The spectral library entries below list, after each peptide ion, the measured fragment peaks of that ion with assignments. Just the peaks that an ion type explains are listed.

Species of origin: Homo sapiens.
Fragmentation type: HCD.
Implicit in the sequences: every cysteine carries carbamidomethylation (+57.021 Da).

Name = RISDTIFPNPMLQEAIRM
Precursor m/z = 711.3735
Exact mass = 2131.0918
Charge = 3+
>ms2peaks
120.081 29 [immonium F]
184.109 6 [int. PN-CO]
201.106 5 [int. PM-CO]
212.103 35 [int. PN]
229.101 4 [int. PM]
289.130 3 [y2-NH3]
306.161 12 [y2]
309.154 3 [int. PNP]
316.151 3 [int. ISD]
359.173 5 [int. FPN]
419.247 5 [y3]
472.253 12 [b4]
490.281 16 [y4]
544.784 27 [y9^2+]
545.287 27 [y9^2+ isotope]
571.308 12 [b10^2+]
573.302 12 [b5]
619.323 20 [y5]
628.316 5 [b11-NH3^2+]
650.333 18 [y11^2+]
658.389 5 [a6]
686.382 48 [b6]
730.361 5 [y6-NH3]
747.381 36 [y6]
833.450 100 [b7]
860.469 46 [y7]
991.503 11 [y8]
1016.553 4 [a9]
1044.544 50 [b9]
1088.557 45 [y9]
1299.654 14 [y11]
Conf.: 99%

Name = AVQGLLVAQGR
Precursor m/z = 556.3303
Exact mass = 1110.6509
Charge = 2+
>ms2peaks
143.118 41 [a2]
158.092 4 [y1-NH3]
171.113 22 [b2]
175.119 6 [y1]
186.087 11 [int. QG]
200.103 4 [int. AQ]
228.134 5 [int. VQ]
232.140 10 [y2]
257.124 3 [int. AQG]
271.176 4 [a3]
281.160 4 [b3-H2O]
282.144 5 [b3-NH3]
284.196 5 [int. GLL]
285.154 2 [int. VQG]
299.171 26 [b3]
328.198 5 [a4]
343.170 3 [y3-NH3]
356.192 15 [b4]
360.198 15 [y3]
412.255 3 [int. QGLL]
414.209 5 [y4-NH3]
431.235 68 [y4]
441.281 8 [a5]
469.276 9 [b5]
513.278 3 [y5-NH3]
530.305 79 [y5]
565.335 3 [b6-NH3]
582.362 5 [b6]
626.364 3 [y6-NH3]
643.388 94 [y6]
756.471 25 [y7]
813.492 100 [y8]
924.528 16 [y9-NH3]
941.551 39 [y9]
Conf.: 90%

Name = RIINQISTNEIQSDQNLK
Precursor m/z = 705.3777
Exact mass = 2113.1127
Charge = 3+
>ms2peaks
129.103 7 [y1-H2O]
130.087 8 [y1-NH3]
147.113 12 [y1]
198.087 5 [int. TN-H2O]
216.099 14 [int. TN]
226.083 19 [int. NE-H2O]
242.150 5 [int. QI]
243.109 10 [int. NQ]
244.093 19 [int. NE]
260.197 10 [y2]
270.193 11 [b2]
313.192 11 [b5^2+]
331.125 6 [int. QSD]
345.141 8 [int. TNE]
355.282 8 [a3]
356.192 8 [int. INQ]
374.240 13 [y3]
383.277 26 [b3]
404.741 5 [b7-NH3^2+]
407.707 13 [y7-H2O^2+]
413.252 7 [b7^2+]
432.173 16 [int. STNE]
445.166 5 [int. SDQN]
484.289 8 [y4-H2O]
485.274 18 [y4-NH3]
497.320 30 [b4]
502.300 18 [y4]
585.319 33 [b10^2+]
597.384 19 [a5]
608.351 6 [b5-NH3]
617.326 18 [y5]
625.380 100 [b5]
710.469 42 [a6]
738.463 78 [b6]
807.485 11 [b7-H2O]
814.406 22 [y7-H2O]
815.393 59 [y7-NH3]
825.496 29 [b7]
832.418 52 [y7]
898.550 6 [a8]
908.532 8 [b8-H2O]
926.545 17 [b8]
945.502 27 [y8]
1040.591 12 [b9]
1074.544 7 [y9]
1141.636 9 [a10]
1169.629 41 [b10]
1188.583 6 [y10]
1282.710 6 [b11]
Conf.: 99%